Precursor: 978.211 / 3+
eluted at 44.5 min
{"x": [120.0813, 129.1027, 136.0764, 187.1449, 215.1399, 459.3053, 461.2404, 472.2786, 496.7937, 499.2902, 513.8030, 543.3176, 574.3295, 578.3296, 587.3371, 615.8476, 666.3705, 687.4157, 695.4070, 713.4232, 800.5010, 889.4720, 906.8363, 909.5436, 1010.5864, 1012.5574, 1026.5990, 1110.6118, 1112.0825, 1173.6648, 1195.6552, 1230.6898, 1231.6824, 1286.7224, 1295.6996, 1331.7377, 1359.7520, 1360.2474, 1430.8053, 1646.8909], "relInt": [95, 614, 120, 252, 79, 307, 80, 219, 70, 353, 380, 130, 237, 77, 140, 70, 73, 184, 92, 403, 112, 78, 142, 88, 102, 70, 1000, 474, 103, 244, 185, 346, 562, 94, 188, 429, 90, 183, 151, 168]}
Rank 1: TLKEAGLPVTYISEVTGFPEILDGRVK [almost certain]
Chemical formula: C134H218N32O41
Theoretical neutral mass: 2931.5957 Da
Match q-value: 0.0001
Matched peaks: 1026.5990 -> y9+; 129.1027 -> y1-H2O+; 1110.6118 -> y20++; 1331.7377 -> y12+; 713.4232 -> b7+; 513.8030 -> y9++; 1230.6898 -> y11+; 459.3053 -> y4+; 187.1449 -> a2+; 1173.6648 -> b11+; 574.3295 -> y5+; 472.2786 -> b4+; 1295.6996 -> y24++; 1195.6552 -> y22++; 687.4157 -> y6+; 1360.2474 -> y25++ isotope; 1646.8909 -> y15+; 1430.8053 -> y13+; 906.8363 -> y25+++; 587.3371 -> b11++; 543.3176 -> b5+; 136.0764 -> imm(Y); 800.5010 -> y7+; 1010.5864 -> b10+; 120.0813 -> imm(F); 695.4070 -> b7-H2O+; 1359.7520 -> y25++; 909.5436 -> b9+; 461.2404 -> PVTY internal; 215.1399 -> b2+; 578.3296 -> b11-H2O++; 666.3705 -> y12++; 496.7937 -> b10-H2O++; 615.8476 -> y11++

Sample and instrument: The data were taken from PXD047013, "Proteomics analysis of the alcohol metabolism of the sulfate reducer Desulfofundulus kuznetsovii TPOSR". The sample is from Desulfofundulus sp. TPOSR. Experimental condition: strain: TPOSR (DSM 110707); genome: GCF_011393055.1; material: cells; treatment: lactate (20 mM) as electron donor; time: mid-exponential phase. Protease: trypsin. The fragmentation method was HCD, and the measurements were made on Orbitrap Exploris 480.